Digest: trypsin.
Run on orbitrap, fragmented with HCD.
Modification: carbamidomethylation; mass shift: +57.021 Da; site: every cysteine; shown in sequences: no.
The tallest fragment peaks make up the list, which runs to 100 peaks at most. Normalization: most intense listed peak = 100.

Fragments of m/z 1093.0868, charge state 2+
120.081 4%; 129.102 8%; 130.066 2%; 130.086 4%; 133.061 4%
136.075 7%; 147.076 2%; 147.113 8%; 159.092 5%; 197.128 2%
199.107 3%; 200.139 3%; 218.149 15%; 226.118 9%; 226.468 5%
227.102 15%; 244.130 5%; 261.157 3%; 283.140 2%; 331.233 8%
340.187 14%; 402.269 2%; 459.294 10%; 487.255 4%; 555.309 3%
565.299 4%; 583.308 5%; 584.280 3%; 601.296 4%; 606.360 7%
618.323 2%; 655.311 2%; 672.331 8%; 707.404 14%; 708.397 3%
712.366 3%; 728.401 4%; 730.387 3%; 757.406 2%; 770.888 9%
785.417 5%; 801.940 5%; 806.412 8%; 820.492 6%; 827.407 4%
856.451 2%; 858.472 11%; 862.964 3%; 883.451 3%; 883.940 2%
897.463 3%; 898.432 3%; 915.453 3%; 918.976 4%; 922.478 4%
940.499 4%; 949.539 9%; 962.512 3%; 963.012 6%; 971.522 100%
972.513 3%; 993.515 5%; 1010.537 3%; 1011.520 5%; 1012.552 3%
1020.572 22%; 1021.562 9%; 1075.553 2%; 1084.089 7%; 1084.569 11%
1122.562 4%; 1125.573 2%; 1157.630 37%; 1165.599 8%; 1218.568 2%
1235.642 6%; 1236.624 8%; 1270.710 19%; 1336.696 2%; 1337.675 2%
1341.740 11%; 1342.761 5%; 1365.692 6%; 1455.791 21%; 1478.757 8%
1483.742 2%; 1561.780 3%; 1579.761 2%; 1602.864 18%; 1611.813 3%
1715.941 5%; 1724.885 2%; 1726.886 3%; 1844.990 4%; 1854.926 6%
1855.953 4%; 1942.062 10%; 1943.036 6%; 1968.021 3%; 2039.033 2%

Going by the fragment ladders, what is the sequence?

The precursor at m/z 1093.0868 with charge 2+ has a neutral mass of 2184.159 Da.

Here is the y series, read from the C-terminus and starting from water plus a proton (19.018):
y1 147.113: +128.095 = K
y2 218.149: +71.036 = A
y3 331.233: +113.084 = L/I
y4 402.269: +71.036 = A
y5 459.294: +57.025 = G
y6 606.360: +147.066 = F
y7 707.404: +101.044 = T
y8 820.492: +113.088 = L/I
y9 949.539: +129.047 = E
y10 1020.572: +71.033 = A
y11 1157.630: +137.058 = H
y12 1270.710: +113.080 = L/I
y13 1341.740: +71.030 = A
y14 1455.791: +114.051 = N
y15 1602.864: +147.073 = F
y16 1715.941: +113.077 = L/I
y17 1844.990: +129.049 = E
y18 1942.062: +97.072 = P
Difference between MH+ and the last y ion: 243.10 = a gap (could be D + K, or D + Q, or E + N, or G + W, in either order)

b ions: N-terminus first, starting mass one proton (1.007):
b(n) 244.130: +243.123 = a gap (could be D + K, or R + S, in either order)
b(n) 583.308: +339.178 = a gap, left open
b(n) 730.387: +147.079 = F
b(n) 915.453: +185.066 = a gap (could be A + N, or G + Q, in either order)
b(n) 1165.599: +250.146 = a gap (could be H + L/I, in either order)
b(n) 1236.624: +71.025 = A
b(n) 1478.757: +242.133 = a gap (could be E + L/I, or K + N, in either order)
b(n) 1726.886: +248.129 = a gap (could be F + T, in either order)
b(n) 1854.926: +128.040 = a gap (could be Q, or A + G, in either order)
b(n) 1968.021: +113.095 = L/I
Delta (MH+ - H2O - last b): 199.13 = a gap (could be A + K, in either order)

From these steps alone: {243.123}PELFNALHAELTFGALAK. Read L as L or I.

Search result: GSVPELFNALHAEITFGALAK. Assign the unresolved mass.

243.123 = GSV (calculated 243.122)
Total: 2184.158 Da calculated, 2184.159 Da from the precursor.

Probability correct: 0.99
Identified fragments: immonium F = 120.081, y1-H2O = 129.102, y1-NH3 = 130.086, y1 = 147.113, int VP = 197.128, int PE-CO = 199.107, y2-H2O = 200.139, y2 = 218.149, b3-H2O = 226.118, int PE = 227.102, b3 = 244.130, y3 = 331.233, int PEL = 340.187, y4 = 402.269, y5 = 459.294, int PELF = 487.255, a6 = 555.309, b6-H2O = 565.299, b6 = 583.308, int PELFN = 601.296, y6 = 606.360, int PELFNA = 672.331, y7 = 707.404, b7-H2O = 712.366, y14²⁺ = 728.401, b7 = 730.387, y15²⁺ = 801.940, y8 = 820.492, b8-NH3 = 827.407, y16²⁺ = 858.472, b17-H2O²⁺ = 883.451, b17-NH3²⁺ = 883.940, b9-H2O = 897.463, b9-NH3 = 898.432, b9 = 915.453, b18-H2O²⁺ = 918.976, y9 = 949.539, y18-H2O²⁺ = 962.512, y18-NH3²⁺ = 963.012, y18²⁺ = 971.522, b10-H2O = 1010.537, b10-NH3 = 1011.520, y19-NH3²⁺ = 1012.552, y10 = 1020.572, precursor-H2O²⁺ = 1084.089, precursor-NH3²⁺ = 1084.569, y11 = 1157.630, b11 = 1165.599, b12 = 1236.624, y12 = 1270.710, a13 = 1337.675, y13 = 1341.740, b13 = 1365.692, y14 = 1455.791, b14 = 1478.757, b15-H2O = 1561.780, y15 = 1602.864, y16 = 1715.941, b16 = 1726.886, y17 = 1844.990, b18 = 1854.926, y18 = 1942.062, b19 = 1968.021, b20 = 2039.033